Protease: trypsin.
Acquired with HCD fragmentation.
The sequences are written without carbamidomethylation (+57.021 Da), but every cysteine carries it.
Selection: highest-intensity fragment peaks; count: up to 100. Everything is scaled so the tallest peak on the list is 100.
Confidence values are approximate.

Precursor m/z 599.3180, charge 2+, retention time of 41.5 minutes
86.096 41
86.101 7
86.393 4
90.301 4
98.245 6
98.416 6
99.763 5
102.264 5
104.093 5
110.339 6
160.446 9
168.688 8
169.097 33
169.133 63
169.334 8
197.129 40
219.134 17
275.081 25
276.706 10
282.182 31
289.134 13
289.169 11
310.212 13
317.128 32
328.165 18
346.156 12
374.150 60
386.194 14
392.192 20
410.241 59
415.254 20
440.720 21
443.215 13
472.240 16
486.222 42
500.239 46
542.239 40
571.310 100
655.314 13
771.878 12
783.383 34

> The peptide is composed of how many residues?
It has 12 residues.

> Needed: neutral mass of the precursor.
Neutral mass: 1196.621 Da; formula: (m/z − 1.00728) × 2.

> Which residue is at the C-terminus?
S, that is, serine.

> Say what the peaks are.
219.134: y2, 415.254: y4, 275.081: b3, 374.150: b4, 542.239: b6, 783.383: b8, 346.156: a4, 282.182: int PAI, 310.212: int PVL, 317.128: int CGV, 410.241: int PAIQ, 86.096: immonium L/I

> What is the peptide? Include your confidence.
{"GCGVPAIQPVLS": "99%"}

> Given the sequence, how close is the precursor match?
Compared with the calculated m/z (599.3184), the error amounts to -0.7 ppm.

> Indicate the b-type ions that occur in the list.
b3, b4, b6 and b8.

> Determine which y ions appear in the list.
y2 and y4.